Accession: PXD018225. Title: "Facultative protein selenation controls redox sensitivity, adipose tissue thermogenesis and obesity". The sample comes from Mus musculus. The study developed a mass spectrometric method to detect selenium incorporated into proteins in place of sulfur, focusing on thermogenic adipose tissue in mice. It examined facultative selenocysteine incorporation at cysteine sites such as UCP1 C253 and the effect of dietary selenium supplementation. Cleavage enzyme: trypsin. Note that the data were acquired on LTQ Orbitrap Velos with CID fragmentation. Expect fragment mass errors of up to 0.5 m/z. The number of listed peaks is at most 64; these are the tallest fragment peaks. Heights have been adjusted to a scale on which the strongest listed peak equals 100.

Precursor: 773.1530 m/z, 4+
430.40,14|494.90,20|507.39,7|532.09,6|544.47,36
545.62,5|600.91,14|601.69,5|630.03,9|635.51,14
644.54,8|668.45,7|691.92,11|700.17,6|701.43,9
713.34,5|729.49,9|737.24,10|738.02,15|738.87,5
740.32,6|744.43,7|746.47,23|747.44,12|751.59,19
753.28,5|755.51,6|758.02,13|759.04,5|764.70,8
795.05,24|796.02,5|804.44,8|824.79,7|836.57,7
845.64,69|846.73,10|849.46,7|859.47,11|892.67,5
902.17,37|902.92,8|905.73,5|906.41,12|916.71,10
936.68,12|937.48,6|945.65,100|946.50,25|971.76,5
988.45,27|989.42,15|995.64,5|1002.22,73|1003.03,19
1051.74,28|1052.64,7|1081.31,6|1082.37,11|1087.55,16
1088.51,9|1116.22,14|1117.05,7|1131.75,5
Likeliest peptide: [TMT6plex]-GLTMGGLEVISITDNTPVPHN[Deamidated]GC[Nethylmaleimide]RPR 85%
Mods: a TMT 6/10/11-plex tag on the N-terminus, deamidation on N21 and N-ethylmaleimide on C23
Monoisotopic mass: 3088.5637 Da
Error: +6.2 ppm
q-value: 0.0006
From protein: Small ribosomal subunit protein uS11m (Mrps11, Q9DCA2)
Organism: Mus musculus
Neutral mass: 3088.583 Da
Residues whose order the peaks leave open: G1-G6, D14-T16, P17-H20, G22-R26
Annotated peaks:
430.40,14 = n/a|494.90,20 = n/a|507.39,7 = n/a|532.09,6 = n/a|544.47,36 = b9++
545.62,5 = n/a|600.91,14 = n/a|601.69,5 = n/a|630.03,9 = y10++|635.51,14 = n/a
644.54,8 = n/a|668.45,7 = n/a|691.92,11 = n/a|700.17,6 = n/a|701.43,9 = n/a
713.34,5 = y5|729.49,9 = n/a|737.24,10 = n/a|738.02,15 = n/a|738.87,5 = n/a
740.32,6 = n/a|744.43,7 = n/a|746.47,23 = b6|747.44,12 = b6 isotope|751.59,19 = b13++
753.28,5 = n/a|755.51,6 = n/a|758.02,13 = n/a|759.04,5 = n/a|764.70,8 = n/a
795.05,24 = y13++|796.02,5 = n/a|804.44,8 = n/a|824.79,7 = n/a|836.57,7 = n/a
845.64,69 = y14++|846.73,10 = n/a|849.46,7 = n/a|859.47,11 = b7|892.67,5 = n/a
902.17,37 = y15++|902.92,8 = n/a|905.73,5 = n/a|906.41,12 = n/a|916.71,10 = b16++
936.68,12 = n/a|937.48,6 = n/a|945.65,100 = y16++|946.50,25 = n/a|971.76,5 = n/a
988.45,27 = b8|989.42,15 = b8 isotope|995.64,5 = n/a|1002.22,73 = y17++|1003.03,19 = n/a
1051.74,28 = y18++|1052.64,7 = n/a|1081.31,6 = n/a|1082.37,11 = n/a|1087.55,16 = b9
1088.51,9 = b9 isotope|1116.22,14 = y19++|1117.05,7 = n/a|1131.75,5 = b20++